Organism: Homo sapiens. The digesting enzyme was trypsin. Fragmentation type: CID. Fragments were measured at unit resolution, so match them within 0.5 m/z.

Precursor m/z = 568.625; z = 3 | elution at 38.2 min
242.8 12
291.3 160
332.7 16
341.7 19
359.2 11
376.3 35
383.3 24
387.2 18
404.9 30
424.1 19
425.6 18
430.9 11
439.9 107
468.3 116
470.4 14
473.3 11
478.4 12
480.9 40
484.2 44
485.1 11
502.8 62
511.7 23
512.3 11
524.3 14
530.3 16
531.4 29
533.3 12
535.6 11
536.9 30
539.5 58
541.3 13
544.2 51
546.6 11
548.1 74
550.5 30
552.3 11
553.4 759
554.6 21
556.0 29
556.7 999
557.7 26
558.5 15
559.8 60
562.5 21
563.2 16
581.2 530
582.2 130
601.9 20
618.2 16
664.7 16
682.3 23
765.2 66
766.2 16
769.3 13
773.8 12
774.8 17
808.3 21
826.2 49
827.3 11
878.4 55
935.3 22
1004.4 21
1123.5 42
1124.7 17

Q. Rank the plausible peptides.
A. [TMT6plex]-VEC[Carbamidomethyl]FIGSTPPPDR (confidence 99%)

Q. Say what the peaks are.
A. 553.4 is b8-H2O++, 581.2 is y5, 291.3 is y5++, 582.2 is y5 13C, 468.3 is b6++, 439.9 is b5++, 502.8 is b7-H2O++, 878.4 is b5, 544.2 is y10++, 826.2 is y8, 484.2 is y4, 1123.5 is b8, 376.3 is y7-H2O++, 511.7 is b7++, 682.3 is y6, 935.3 is b6, 808.3 is y8-H2O, 1004.4 is b7-H2O, 1124.7 is b8 13C, 769.3 is y7, 827.3 is y8 13C, 485.1 is y4 13C

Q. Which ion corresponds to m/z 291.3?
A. m/z 291.3 is y5++: the last 5 residues (PPPDR), charge 2+.

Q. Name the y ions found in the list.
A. y4, y5, y6, y7, y8 and y10.

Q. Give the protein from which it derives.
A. Kin of IRRE-like protein 1 (KIRREL1, Q96J84), residues 411 to 423.

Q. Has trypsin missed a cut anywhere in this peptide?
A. No, none.